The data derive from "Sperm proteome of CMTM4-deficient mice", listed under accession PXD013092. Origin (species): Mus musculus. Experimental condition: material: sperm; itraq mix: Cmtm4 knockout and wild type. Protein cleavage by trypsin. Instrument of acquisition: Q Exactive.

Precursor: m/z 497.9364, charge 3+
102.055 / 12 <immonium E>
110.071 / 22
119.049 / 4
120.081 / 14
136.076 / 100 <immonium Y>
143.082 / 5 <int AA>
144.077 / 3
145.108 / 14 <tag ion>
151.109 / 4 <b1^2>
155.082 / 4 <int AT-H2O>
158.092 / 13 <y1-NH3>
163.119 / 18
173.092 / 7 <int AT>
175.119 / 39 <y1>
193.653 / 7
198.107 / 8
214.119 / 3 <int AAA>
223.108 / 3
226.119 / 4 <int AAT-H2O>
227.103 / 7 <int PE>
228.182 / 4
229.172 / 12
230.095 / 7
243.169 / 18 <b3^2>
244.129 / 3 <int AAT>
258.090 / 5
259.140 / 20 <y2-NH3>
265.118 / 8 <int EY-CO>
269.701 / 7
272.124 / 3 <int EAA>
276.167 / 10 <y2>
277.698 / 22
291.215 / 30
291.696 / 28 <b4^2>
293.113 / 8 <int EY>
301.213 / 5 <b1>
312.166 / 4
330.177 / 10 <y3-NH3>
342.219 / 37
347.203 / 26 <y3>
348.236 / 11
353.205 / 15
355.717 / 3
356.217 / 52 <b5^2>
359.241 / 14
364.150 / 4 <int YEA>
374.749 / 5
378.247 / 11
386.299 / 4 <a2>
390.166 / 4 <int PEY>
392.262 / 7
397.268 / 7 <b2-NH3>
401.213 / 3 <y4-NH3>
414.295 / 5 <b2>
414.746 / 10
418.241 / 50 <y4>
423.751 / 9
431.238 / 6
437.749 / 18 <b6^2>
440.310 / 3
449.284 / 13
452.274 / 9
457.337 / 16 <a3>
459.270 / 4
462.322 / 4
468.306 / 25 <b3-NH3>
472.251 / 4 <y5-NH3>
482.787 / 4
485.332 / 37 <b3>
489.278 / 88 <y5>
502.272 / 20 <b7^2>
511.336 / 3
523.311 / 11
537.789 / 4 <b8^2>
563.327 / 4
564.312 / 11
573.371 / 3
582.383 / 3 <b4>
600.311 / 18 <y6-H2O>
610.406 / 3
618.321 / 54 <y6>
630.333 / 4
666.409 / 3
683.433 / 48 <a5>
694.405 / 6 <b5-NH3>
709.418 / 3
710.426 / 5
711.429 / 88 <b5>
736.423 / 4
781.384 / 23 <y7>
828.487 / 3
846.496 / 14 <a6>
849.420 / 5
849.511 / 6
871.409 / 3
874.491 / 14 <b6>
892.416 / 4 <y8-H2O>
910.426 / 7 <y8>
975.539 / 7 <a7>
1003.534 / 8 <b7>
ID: [iTRAQ4plex]-RLAPEYEAAATR (very high)
PTMs: an iTRAQ 4-plex tag on the N-terminus; Molecular formula: C62[13C]3H106N19[15N]O20; Theoretical neutral mass: 1490.7963 Da; Precursor error: -6.0 ppm; Matched intensity: 71%; Bonds covered: 11 of 11; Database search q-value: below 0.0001; Taxon: Mus musculus; Observed mass: 1490.787 Da; Residues the ladder does not order: none